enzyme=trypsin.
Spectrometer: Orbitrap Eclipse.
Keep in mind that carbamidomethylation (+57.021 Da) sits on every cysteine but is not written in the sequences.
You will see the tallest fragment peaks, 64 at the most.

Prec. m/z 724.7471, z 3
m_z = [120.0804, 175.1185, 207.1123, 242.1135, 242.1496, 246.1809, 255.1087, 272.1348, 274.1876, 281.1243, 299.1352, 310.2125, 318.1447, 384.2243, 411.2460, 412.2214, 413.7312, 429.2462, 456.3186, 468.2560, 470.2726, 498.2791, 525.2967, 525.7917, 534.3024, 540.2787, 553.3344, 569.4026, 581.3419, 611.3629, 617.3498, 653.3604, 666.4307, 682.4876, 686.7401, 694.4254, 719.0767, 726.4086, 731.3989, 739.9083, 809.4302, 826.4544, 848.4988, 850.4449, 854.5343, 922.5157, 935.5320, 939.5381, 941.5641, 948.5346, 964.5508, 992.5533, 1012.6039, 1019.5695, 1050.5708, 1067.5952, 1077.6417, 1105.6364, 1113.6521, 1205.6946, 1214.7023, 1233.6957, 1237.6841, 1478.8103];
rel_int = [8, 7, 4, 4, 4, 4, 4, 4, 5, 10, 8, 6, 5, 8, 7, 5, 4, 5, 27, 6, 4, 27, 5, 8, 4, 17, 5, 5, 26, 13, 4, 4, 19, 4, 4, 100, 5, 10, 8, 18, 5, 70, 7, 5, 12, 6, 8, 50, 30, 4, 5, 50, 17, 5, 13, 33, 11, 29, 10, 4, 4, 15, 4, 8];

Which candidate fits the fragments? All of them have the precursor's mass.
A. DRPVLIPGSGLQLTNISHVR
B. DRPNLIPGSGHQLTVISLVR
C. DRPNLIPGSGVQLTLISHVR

A

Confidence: 0.99
Assigned peaks: y1 at 175.1185 | y2 at 274.1876 | y3 at 411.2460 | y4 at 498.2791 | y5 at 611.3629 | y7 at 826.4544 | y7++ at 413.7312 | y8 at 939.5381 | y8++ at 470.2726 | y9 at 1067.5952 | y9++ at 534.3024 | y14 at 1478.8103 | y14++ at 739.9083 | b2 at 272.1348 | b4 at 468.2560 | b5 at 581.3419 | b6 at 694.4254 | b8 at 848.4988 | b9 at 935.5320 | b10 at 992.5533 | b11 at 1105.6364 | b12 at 1233.6957 | b12++ at 617.3498 | y7-NH3 at 809.4302 | y8-NH3 at 922.5157 | y9-NH3 at 1050.5708 | y9-H2O++ at 525.2967 | y9-NH3++ at 525.7917 | y14-NH3++ at 731.3989 | b2-NH3 at 255.1087 | a6 at 666.4307 | a11 at 1077.6417 | a12 at 1205.6946 | parent-NH3+++ at 719.0767 | int(PGS) at 242.1135 | int(LQ) at 242.1496 | int(PGSG) at 299.1352 | int(PVL) at 310.2125 | int(PGSGL) at 412.2214 | int(PGSGLQ) at 540.2787